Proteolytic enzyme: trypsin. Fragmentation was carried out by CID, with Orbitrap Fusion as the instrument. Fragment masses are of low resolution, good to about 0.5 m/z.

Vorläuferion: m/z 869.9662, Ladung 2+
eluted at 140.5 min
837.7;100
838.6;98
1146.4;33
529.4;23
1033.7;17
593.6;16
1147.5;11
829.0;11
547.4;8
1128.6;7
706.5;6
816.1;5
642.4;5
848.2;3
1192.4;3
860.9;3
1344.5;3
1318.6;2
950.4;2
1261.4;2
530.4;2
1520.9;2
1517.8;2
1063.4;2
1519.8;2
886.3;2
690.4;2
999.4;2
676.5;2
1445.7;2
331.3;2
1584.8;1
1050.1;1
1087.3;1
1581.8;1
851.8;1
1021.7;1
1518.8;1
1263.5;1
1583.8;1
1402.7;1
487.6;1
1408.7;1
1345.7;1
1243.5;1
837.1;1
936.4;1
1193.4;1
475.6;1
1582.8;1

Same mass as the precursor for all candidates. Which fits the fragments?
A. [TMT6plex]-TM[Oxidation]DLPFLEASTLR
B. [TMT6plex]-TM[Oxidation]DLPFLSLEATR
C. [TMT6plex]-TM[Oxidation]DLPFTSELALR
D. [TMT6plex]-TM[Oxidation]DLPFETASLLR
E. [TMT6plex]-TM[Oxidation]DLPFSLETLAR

Selected: A, [TMT6plex]-TM[Oxidation]DLPFLEASTLR. b and y ions matched in the spectrum: 14 for A, 12 for B, 9 for C, 9 for D and 9 for E.

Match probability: 0.99
Peak assignments: 547.4 = y5, 1033.7 = y9, 1146.4 = y10, 1261.4 = y11, 593.6 = b3, 706.5 = b4, 950.4 = b6, 1192.4 = b8, 529.4 = y5-H2O, 1128.6 = y10-H2O, 860.9 = prec-H2O²⁺, 530.4 = y5-H2O iso1, 1147.5 = y10 iso1, 1193.4 = b8 iso1